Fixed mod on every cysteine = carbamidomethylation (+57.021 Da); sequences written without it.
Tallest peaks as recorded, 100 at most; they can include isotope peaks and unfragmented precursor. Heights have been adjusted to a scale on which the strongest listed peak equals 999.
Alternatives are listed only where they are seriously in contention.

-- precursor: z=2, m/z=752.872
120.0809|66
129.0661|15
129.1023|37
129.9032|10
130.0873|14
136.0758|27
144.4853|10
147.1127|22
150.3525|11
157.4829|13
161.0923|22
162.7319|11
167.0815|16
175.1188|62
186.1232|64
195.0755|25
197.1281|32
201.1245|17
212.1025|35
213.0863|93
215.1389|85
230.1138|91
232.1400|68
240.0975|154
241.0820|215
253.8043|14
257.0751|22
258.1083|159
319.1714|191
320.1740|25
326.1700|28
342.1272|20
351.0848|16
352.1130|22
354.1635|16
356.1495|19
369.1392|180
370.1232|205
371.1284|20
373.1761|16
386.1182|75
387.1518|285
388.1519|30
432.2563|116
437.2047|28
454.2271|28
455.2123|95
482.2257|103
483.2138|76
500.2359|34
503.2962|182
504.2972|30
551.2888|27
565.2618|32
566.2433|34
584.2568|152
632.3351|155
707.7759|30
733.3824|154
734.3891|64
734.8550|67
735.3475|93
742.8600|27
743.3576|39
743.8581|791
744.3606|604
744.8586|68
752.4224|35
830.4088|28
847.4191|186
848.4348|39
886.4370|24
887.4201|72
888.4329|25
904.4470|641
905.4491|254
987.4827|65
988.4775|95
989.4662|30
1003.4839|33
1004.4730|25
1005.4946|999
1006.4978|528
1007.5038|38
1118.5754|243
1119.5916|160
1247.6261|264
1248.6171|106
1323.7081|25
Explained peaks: 1005.49 y10+ | 743.86 parent-H2O++ | 904.45 y9+ | 744.36 parent-H2O++ isotope | 1006.50 y10+ isotope | 387.15 b3+ | 1247.63 y12+ | 905.45 y9+ isotope | 1118.58 y11+ | 241.08 b2-NH3+ | 370.12 b3-NH3+ | 319.17 y3+ | 847.42 y8+ | 503.30 y5+ | 369.14 b3-H2O+ | 258.11 b2+ | 632.34 y6+ | 240.10 b2-H2O+ | 733.38 y7+ | 584.26 b5-NH3+ | 432.26 y4+ | 482.23 b4-H2O+ | 988.48 y10-NH3+ | 230.11 a2+ | 215.14 int. IT | 887.42 y9-NH3+ | 744.86 parent-H2O++ 2nd isotope | 232.14 y2+ | 987.48 y10-H2O+ | 734.39 y7+ isotope | 175.12 y1+ | 1007.50 y10+ 2nd isotope | 500.24 b4+ | 197.13 int. IT-H2O | 504.30 y5+ isotope | 388.15 b3+ isotope | 320.17 y3+ isotope | 886.44 y9-H2O+ | 371.13 b3-NH3+ isotope | 201.12 int. LS
Plausible peptides:
1. QEEITGNTEALSGR	high
Calculated mass: 1503.7165 Da | Bonds covered: 12 of 13 | Taxon: Homo sapiens | Observed mass: 1503.729 Da | Order not fixed by the main ion series: Q1-E2

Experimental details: The sample material stems from Homo sapiens. Method used for fragmentation: HCD.